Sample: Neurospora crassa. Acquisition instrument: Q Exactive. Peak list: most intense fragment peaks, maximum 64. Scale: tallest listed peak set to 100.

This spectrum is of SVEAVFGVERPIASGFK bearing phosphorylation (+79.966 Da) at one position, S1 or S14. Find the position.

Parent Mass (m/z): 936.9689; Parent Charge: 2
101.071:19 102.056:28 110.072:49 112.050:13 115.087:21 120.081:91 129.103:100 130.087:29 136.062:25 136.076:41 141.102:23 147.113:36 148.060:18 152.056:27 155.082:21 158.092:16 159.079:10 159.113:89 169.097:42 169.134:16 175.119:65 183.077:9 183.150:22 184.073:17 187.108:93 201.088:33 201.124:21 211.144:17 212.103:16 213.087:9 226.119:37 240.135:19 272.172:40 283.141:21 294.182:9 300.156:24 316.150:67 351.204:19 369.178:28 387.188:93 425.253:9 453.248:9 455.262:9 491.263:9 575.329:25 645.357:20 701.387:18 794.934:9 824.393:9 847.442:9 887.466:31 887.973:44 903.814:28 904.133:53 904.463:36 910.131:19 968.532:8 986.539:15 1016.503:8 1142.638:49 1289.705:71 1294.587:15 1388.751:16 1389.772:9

S14, not S1, is consistent with b2 at 187.108, b3 at 316.150 and b4 at 387.188. Assigned site S14: SVEAVFGVERPIAS[+79.9663]GFK.

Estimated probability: 0.99
Annotated peaks: 129.10: y1-H2O, 387.19: b4, 187.11: b2, 120.08: imm(F), 159.11: a2, 1289.71: y12-H3PO4, 316.15: b3, 1142.64: y11-H3PO4, 887.97: precursor-H3PO4(2+), 169.10: b2-H2O, 147.11: y1, 201.09: int. EA, 130.09: y1-NH3, 102.06: imm(E), 369.18: b4-H2O, 300.16: int. VEA, 183.15: int. PI-CO, 645.36: y12-H3PO4(2+), 351.20: y3, 211.14: int. PI, 986.54: y9-H3PO4, 794.93: y15-H3PO4(2+), 491.26: y5-H3PO4, 294.18: y2, 183.08: int. EA-H2O